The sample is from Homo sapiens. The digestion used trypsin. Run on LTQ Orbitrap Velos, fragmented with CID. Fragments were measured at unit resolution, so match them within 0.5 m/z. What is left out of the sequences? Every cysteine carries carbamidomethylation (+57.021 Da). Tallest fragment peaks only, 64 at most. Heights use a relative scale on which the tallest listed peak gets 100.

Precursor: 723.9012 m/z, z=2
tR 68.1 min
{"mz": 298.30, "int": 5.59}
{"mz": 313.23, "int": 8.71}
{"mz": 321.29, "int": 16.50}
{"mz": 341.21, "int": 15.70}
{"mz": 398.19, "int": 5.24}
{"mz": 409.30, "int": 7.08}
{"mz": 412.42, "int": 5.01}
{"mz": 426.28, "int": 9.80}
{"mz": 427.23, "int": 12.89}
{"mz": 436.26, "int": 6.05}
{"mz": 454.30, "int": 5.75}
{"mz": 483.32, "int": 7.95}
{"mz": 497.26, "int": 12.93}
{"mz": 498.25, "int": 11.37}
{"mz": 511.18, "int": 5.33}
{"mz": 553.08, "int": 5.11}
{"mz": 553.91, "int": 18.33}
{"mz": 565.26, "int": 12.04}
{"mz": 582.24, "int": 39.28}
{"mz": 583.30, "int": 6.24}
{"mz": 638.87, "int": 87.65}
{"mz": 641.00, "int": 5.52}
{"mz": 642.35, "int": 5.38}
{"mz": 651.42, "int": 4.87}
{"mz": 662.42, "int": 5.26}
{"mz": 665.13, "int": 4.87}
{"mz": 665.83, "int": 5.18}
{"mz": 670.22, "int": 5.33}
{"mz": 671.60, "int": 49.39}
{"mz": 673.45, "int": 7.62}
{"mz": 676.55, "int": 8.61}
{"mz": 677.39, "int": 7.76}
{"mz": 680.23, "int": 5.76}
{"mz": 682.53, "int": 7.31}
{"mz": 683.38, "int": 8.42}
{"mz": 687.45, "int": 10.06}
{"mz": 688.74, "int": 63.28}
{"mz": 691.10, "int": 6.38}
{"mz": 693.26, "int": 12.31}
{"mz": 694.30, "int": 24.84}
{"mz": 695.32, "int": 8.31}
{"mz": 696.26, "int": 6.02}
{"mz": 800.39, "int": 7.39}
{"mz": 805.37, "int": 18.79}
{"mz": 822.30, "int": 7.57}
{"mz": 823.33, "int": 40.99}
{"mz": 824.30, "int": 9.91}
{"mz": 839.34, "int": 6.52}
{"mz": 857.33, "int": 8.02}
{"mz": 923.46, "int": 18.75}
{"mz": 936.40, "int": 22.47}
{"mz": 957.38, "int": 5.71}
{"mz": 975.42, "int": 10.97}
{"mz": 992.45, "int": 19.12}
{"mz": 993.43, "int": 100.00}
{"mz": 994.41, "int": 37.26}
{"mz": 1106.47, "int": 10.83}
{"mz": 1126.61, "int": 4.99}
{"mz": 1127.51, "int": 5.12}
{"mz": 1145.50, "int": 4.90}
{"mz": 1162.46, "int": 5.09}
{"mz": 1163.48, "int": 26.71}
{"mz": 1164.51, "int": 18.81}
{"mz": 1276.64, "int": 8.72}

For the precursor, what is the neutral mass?
In daltons, 1445.788, from (m/z − 1.00728) × 2.

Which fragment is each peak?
[(321.29, "y2 +R[Label:13C(6)15N(4)]K[Label:13C(6)15N(2)]"), (565.26, "y4 +ED"), (694.30, "y5 +E"), (823.33, "y6 +E"), (936.40, "y7 +I"), (993.43, "y8 +G"), (497.26, "y8^2"), (1106.47, "y9 +I"), (553.91, "y9^2"), (1163.48, "y10 +G"), (582.24, "y10^2"), (1276.64, "y11 +I"), (638.87, "y11^2"), (688.74, "y12^2 +V"), (341.21, "b4"), (454.30, "b5 +I"), (511.18, "b6 +G"), (1126.61, "b11"), (805.37, "y6-H2O"), (975.42, "y8-H2O"), (1145.50, "y10-H2O"), (313.23, "a4"), (426.28, "a5"), (483.32, "a6"), (695.32, "y5 isotope"), (824.30, "y6 isotope"), (994.41, "y8 isotope"), (1164.51, "y10 isotope")]

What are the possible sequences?
  AVIGIGIEEEDR[Label:13C(6)15N(4)]K[Label:13C(6)15N(2)] | 0.99

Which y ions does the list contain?
y2, y4, y5, y6, y7, y8, y9, y10, y11 and y12.